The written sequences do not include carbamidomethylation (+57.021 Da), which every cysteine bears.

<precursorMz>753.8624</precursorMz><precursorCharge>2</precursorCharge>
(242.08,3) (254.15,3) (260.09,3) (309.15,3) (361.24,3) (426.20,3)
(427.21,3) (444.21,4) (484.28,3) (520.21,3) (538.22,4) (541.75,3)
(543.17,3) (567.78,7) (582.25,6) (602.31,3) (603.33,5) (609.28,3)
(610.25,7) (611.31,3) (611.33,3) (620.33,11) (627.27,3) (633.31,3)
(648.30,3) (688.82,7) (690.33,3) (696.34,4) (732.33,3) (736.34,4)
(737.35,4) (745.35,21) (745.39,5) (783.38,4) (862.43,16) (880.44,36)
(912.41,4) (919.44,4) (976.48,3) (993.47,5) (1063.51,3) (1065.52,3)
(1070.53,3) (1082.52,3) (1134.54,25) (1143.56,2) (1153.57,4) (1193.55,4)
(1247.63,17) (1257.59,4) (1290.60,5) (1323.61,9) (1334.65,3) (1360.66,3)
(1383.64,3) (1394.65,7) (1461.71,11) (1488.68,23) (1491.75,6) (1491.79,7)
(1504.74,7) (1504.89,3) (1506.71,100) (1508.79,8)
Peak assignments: 242.08 b3-H2O; 254.15 LAS[-18.0106] internal; 260.09 b3; 361.24 y3; 426.20 b5-H2O; 444.21 b5; 567.78 y11^2+; 602.31 y6-H2O; 610.25 b7-NH3; 620.33 y6; 627.27 b7; 696.34 y14^2+; 745.35 prec-NH3^2+; 783.38 y7; 862.43 y8-H2O; 880.44 y8; 1063.51 y10; 1134.54 y11; 1247.63 y12; 1334.65 y13; 1506.71 prec
Top candidate: DGSLAS[-18.0106]NPYSGDLTK (fairly high, 85%); anything else (very low, 15%)
Mods: dehydration on S6 | Molecular formula: C64H99N17O25 | Backbone bonds with an ion: 9 of 14

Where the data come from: The sample analysed here came from Mus musculus. The sample: material: bone marrow myeloma cells; treatment: immunoprecipitation with anti-YBX1 antibody; extract: YBX1 immunoprecipitate, in-gel trypsin digest. The protein sample was treated with trypsin for digestion. Instrument used: Q Exactive HF. Fragmentation used: CID.